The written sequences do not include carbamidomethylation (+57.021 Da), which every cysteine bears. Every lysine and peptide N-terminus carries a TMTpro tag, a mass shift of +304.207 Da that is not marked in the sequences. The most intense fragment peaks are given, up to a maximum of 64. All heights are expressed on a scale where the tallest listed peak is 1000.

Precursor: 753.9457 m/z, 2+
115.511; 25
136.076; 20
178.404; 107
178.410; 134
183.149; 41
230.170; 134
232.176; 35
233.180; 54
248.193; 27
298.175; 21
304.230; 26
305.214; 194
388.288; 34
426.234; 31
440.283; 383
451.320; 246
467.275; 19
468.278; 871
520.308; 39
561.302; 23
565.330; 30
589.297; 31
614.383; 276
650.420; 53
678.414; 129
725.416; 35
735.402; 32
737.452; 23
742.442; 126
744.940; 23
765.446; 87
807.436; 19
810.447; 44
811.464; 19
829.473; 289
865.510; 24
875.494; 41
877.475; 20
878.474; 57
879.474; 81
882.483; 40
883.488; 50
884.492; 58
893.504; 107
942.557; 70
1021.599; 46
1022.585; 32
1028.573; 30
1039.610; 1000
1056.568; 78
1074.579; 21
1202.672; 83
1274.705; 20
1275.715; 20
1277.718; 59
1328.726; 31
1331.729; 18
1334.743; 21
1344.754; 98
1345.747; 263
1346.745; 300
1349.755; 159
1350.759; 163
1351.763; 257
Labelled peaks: {"451.320": "y1 +K", "614.383": "y2 +Y", "742.442": "y3 +Q", "829.473": "y4 +S", "942.557": "y5 +L", "1039.610": "y6 +P", "520.308": "y6(2+)", "468.278": "b1 +Y", "565.330": "b2 +P", "678.414": "b3 +L", "765.446": "b4 +S", "893.504": "b5 +Q", "1056.568": "b6 +Y", "725.416": "y3-17", "811.464": "y4-18", "1021.599": "y6-18", "1022.585": "y6-17", "875.494": "b5-18", "440.283": "a1", "650.420": "a3", "737.452": "a4", "865.510": "a5", "1028.573": "a6", "744.940": "precursor-18(2+)", "298.175": "PLS internal", "426.234": "PLSQ internal", "589.297": "PLSQY internal", "136.076": "immonium Y", "305.214": "whole tag"}
Top candidate: YPLSQYK - 0.99
Matched intensity: 63%
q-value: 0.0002
Protein's organism: Homo sapiens

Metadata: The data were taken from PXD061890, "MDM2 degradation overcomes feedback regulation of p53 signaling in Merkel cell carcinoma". The sample was sourced from Homo sapiens. Proteins were cut into peptides with trypsin. Fragment spectra were generated by HCD and measured on Orbitrap Fusion Lumos.